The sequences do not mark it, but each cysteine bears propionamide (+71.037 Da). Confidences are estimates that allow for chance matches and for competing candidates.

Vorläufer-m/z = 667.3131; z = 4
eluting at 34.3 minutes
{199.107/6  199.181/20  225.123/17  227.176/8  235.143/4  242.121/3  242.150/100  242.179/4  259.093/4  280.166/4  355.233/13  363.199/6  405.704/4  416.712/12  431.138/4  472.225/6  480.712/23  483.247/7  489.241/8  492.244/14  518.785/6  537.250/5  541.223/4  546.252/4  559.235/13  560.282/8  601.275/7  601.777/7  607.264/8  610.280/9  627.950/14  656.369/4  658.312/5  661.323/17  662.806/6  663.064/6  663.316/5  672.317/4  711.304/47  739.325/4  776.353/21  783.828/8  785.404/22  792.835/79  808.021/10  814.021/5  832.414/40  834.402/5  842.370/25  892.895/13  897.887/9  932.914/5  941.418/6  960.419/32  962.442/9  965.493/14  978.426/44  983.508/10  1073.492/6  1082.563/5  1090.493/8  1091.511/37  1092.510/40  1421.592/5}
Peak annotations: 363.199 -> y(3), 492.244 -> y(4), 607.264 -> y(5), 832.414 -> y(7), 416.712 -> y(7)^2+, 1090.493 -> y(9), 610.280 -> y(10)^2+, 1421.592 -> y(12), 711.304 -> y(12)^2+, 792.835 -> y(13)^2+, 842.370 -> y(14)^2+, 892.895 -> y(15)^2+, 941.418 -> y(16)^2+, 627.950 -> y(16)^3+, 814.021 -> y(21)^3+, 227.176 -> b(2), 656.369 -> b(6), 785.404 -> b(7), 983.508 -> b(9), 1082.563 -> b(10), 472.225 -> y(8)-18^2+, 1073.492 -> y(9)-17, 537.250 -> y(9)-17^2+, 601.275 -> y(10)-18^2+, 783.828 -> y(13)-18^2+, 932.914 -> y(16)-17^2+, 965.493 -> b(9)-18, 483.247 -> b(9)-18^2+, 658.312 -> b(12)-17^2+, 199.181 -> a(2), 662.806 -> precursor-18^4+, 663.064 -> precursor-17^4+, 199.107 -> int(PT), 259.093 -> int(EE), 431.138 -> int(DGEE), 601.777 -> y(10)-18^2+ M+1, 663.316 -> precursor-17^4+ M+1
Interpretation: LLKDGEEPTVYSDEEEPKDESTR, 0.99
Modifications: none
Calculated mass: 2665.2243 Da
Error: -0.4 ppm
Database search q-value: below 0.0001
Source protein: Membrane-associated progesterone receptor component 1 (PGRMC1, G5E5M5)
Observed mass: 2665.223 Da

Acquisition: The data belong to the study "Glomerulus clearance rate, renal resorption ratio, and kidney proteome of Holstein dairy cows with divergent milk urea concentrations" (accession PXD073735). The sample analysed here came from Bos taurus. Proteins were proteolysed with trypsin. Note that the instrument was Q Exactive HF.